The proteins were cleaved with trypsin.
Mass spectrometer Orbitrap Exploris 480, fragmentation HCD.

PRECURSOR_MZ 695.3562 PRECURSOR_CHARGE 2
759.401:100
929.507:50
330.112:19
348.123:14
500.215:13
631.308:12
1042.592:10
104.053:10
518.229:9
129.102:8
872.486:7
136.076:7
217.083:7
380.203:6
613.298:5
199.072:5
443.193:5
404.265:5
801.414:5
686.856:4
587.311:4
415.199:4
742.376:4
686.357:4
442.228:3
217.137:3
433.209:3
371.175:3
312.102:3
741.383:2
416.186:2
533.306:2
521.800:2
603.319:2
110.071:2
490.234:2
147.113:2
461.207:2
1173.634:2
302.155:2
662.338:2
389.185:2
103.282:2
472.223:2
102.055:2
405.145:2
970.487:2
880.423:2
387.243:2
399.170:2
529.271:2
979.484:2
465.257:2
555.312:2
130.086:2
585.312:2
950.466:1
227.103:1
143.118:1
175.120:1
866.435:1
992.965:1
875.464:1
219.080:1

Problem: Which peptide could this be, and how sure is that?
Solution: ESMIGIPEETRK (confidence 0.99)

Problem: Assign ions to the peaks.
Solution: 759.40 -> y6 | 929.51 -> y8 | 330.11 -> b3-18 | 348.12 -> b3 | 500.22 -> b5-18 | 631.31 -> b6 | 1042.59 -> y9 | 104.05 -> imm. M | 518.23 -> b5 | 129.10 -> y1-18 | 872.49 -> y7 | 217.08 -> b2 | 380.20 -> y6(2+) | 613.30 -> b6-18 | 199.07 -> b2-18 | 443.19 -> b4-18 | 404.27 -> y3 | 686.86 -> prec-18(2+)+i | 742.38 -> y6-17 | 686.36 -> prec-18(2+) | 433.21 -> a4 | 533.31 -> y4 | 521.80 -> y9(2+) | 603.32 -> a6 | 490.23 -> a5 | 147.11 -> y1 | 461.21 -> b4 | 1173.63 -> y10 | 302.16 -> internal-MIG | 389.19 -> internal-SMIG | 102.06 -> a1 | 465.26 -> y8(2+) | 130.09 -> y1-17 | 227.10 -> internal-PE | 219.08 -> internal-SM

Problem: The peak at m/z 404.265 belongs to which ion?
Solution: m/z 404.265, ion y3, the last 3 residues (TRK), charge 1+.